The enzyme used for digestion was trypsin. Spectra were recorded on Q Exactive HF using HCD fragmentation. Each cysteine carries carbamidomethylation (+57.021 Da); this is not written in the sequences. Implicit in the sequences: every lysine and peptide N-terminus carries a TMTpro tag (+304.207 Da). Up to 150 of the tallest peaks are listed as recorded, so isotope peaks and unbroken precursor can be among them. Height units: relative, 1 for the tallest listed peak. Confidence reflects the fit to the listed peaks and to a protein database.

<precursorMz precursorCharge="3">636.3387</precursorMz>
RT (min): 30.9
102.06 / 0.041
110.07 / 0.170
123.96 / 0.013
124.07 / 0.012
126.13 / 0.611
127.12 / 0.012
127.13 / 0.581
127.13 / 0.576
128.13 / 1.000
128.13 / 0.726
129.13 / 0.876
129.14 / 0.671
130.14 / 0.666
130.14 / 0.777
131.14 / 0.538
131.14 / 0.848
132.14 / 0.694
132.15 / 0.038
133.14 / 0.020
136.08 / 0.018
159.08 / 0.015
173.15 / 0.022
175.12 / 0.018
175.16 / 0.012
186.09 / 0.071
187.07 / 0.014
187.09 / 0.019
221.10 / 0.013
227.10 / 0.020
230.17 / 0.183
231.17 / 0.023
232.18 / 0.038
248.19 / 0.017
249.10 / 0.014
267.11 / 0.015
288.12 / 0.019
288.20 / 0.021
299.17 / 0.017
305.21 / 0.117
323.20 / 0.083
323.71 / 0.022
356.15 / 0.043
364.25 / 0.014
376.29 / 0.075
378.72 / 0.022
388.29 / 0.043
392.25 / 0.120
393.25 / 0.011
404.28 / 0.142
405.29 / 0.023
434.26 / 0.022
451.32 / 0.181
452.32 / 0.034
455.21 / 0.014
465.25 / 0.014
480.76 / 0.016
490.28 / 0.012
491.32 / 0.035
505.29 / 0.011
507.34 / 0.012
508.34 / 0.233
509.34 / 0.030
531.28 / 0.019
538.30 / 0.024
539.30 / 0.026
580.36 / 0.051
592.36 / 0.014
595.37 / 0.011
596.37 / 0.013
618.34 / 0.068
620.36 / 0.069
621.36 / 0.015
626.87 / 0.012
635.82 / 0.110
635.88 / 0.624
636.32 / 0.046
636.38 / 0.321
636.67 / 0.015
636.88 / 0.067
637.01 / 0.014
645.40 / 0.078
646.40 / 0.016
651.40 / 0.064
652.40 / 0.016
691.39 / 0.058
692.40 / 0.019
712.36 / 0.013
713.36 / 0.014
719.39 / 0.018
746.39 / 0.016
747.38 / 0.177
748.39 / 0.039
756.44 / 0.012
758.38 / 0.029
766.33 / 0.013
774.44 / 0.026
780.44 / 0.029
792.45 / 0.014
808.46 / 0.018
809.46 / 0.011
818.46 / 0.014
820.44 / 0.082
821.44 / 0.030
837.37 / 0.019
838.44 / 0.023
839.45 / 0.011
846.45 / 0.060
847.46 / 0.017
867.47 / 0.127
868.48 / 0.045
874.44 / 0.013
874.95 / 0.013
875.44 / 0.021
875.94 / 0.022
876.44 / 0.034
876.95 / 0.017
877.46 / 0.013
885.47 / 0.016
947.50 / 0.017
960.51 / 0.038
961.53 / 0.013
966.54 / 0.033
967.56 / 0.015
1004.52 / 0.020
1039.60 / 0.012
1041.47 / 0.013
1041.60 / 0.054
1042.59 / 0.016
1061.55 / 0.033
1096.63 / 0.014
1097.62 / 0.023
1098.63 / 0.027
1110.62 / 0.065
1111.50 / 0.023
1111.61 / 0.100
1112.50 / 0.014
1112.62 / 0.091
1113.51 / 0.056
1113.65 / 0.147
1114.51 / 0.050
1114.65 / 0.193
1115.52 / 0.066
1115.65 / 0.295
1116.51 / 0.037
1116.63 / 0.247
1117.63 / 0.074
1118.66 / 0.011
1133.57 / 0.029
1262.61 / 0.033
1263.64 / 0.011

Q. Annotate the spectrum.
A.
451.32,y1 +K
508.34,y2 +G
645.40,y3 +H
323.20,y3²⁺
774.44,y4 +E
960.51,y6 +GE
480.76,y6²⁺
1061.55,y7 +T
531.28,y7²⁺
758.38,y11²⁺
392.25,b1 +S
618.34,b3 +PE
747.38,b4 +E
846.45,b5 +V
947.50,b6 +T
1004.52,b7 +G
1133.57,b8 +E
1262.61,b9 +E
491.32,y2-NH3
756.44,y4-H2O
378.72,y4-H2O²⁺
885.47,y5-H2O
364.25,a1
719.39,a4
818.46,a5
288.12,internal TGE
356.15,internal PEE
455.21,internal PEEV
102.06,E immonium
110.07,H immonium
305.21,cleaved tag
126.13,tag reporter
127.12,tag reporter
127.13,tag reporter
127.13,tag reporter
128.13,tag reporter
128.13,tag reporter
129.13,tag reporter
129.14,tag reporter
130.14,tag reporter
130.14,tag reporter
131.14,tag reporter
131.14,tag reporter
132.14,tag reporter
132.15,tag reporter
133.14,tag reporter
323.71,y3²⁺+i
393.25,b1+i
452.32,y1+i
509.34,y2+i
646.40,y3+i
748.39,b4+i
847.46,b5+i

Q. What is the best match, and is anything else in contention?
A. SPEEVTGEEHGK
ID confidence: 0.99
Competing matches: n/a

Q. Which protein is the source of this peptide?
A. PYK10-binding protein 1 (PBP1, O04314), residues 196 to 207; the same sequence is also encoded elsewhere (other genes: 5).

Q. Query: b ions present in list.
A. b1, b3, b4, b5, b6, b7, b8 and b9.

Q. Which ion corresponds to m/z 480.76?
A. Ion y6²⁺ is the peak at m/z 480.76: the last 6 residues (GEEHGK), charge 2+.